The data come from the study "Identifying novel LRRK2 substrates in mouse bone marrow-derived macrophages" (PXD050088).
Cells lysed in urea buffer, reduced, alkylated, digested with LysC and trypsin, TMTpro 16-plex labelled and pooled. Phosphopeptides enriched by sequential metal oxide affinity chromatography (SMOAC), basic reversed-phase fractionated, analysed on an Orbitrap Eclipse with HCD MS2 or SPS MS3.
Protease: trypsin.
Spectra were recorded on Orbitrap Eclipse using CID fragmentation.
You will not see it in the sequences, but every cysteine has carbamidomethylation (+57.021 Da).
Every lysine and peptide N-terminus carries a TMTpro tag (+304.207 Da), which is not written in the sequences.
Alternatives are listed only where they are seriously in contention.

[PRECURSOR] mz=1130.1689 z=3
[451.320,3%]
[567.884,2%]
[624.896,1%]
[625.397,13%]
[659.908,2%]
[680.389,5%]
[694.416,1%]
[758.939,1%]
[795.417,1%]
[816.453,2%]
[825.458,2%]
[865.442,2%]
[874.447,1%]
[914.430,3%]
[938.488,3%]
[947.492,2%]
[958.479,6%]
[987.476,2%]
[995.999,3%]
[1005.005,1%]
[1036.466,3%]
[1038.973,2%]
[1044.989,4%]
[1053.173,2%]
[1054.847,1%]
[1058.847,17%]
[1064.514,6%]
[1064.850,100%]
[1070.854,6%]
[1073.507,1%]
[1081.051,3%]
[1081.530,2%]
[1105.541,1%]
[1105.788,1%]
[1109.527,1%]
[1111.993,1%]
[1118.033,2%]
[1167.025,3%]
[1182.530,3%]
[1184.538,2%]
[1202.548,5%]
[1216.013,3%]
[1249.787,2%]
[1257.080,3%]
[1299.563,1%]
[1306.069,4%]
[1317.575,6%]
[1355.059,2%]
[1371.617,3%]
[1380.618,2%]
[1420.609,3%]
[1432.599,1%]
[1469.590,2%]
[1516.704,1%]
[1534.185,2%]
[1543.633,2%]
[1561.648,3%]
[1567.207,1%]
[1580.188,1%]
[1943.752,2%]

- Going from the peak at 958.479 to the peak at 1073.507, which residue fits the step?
  The distance between the peaks is 115.028, which fits the residue mass of aspartate (D), 115.027.

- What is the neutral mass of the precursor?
  Neutral mass: 3387.485 Da; formula: (m/z − 1.00728) × 3.

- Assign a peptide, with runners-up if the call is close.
  1. KRQIDS(ph)S(ph)EDEDDEDYDNDK	99%

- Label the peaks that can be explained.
  451.320 is y1, 680.389 is y3, 795.417 is y4, 958.479 is y5, 1073.507 is y6, 1202.548 is y7, 1317.575 is y8, 1432.599 is y9, 1561.648 is y10, 567.884 is b4^2+, 1249.787 is b5, 625.397 is b5^2+, 914.430 is b9^2+, 1036.466 is b11^2+, 1216.013 is b14^2+, 1355.059 is b16^2+, 1469.590 is b18^2+, 1184.538 is y7-H2O, 1299.563 is y8-H2O, 1543.633 is y10-H2O, 659.908 is b6-H3PO4^2+, 865.442 is b9-H3PO4^2+, 987.476 is b11-H3PO4^2+, 1044.989 is b12-H3PO4^2+, 1167.025 is b14-H3PO4^2+, 1306.069 is b16-H3PO4^2+, 1420.609 is b18-H3PO4^2+

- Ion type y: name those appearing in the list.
  y1, y3, y4, y5, y6, y7, y8, y9 and y10.

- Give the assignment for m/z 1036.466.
  That's b11^2+ at m/z 1036.466, in other words the first 11 residues (KRQIDSSEDED), charge 2+.